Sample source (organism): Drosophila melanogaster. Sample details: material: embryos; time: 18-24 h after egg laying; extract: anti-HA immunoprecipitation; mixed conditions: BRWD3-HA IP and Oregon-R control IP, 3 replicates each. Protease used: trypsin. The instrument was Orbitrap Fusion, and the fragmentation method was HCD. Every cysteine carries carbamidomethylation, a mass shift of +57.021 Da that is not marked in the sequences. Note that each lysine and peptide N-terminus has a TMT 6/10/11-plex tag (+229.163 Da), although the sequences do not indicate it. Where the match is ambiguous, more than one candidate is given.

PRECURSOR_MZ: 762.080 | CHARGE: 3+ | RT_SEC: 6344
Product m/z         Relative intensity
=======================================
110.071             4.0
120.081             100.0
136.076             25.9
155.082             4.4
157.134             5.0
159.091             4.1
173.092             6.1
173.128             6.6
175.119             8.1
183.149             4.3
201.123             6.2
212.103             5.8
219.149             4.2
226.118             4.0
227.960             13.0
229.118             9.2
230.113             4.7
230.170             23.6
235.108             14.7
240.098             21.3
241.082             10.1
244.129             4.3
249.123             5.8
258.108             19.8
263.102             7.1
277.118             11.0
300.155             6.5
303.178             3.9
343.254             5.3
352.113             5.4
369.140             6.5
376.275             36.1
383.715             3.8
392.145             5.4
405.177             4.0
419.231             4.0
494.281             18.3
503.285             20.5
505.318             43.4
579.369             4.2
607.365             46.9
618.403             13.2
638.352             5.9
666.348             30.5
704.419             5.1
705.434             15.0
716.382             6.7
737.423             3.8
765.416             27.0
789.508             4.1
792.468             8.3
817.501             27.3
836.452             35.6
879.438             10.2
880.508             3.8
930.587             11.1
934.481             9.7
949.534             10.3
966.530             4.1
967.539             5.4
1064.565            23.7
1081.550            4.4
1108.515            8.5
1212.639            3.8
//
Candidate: TYLPILFVNDYWNLQR
Reliability: high, 99%
Formula: C107[13C]4H163N24[15N]O27 | Theoretical neutral mass: 2283.2255 Da | Intensity explained: 37% | Cleavages seen: 10 of 15 | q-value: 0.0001 | Species: Drosophila melanogaster | Observed mass: 2283.218 Da
Peak labels:
175.119: y1 +R
303.178: y2 +Q
716.382: y5 +WNL
879.438: y6 +Y
1108.515: y8 +ND
494.281: b2 +TY
607.365: b3 +L
704.419: b4 +P
817.501: b5 +I
930.587: b6 +L
579.369: a3
789.508: a5
120.081: imm F
136.076: imm Y
159.091: imm W
230.170: intact tag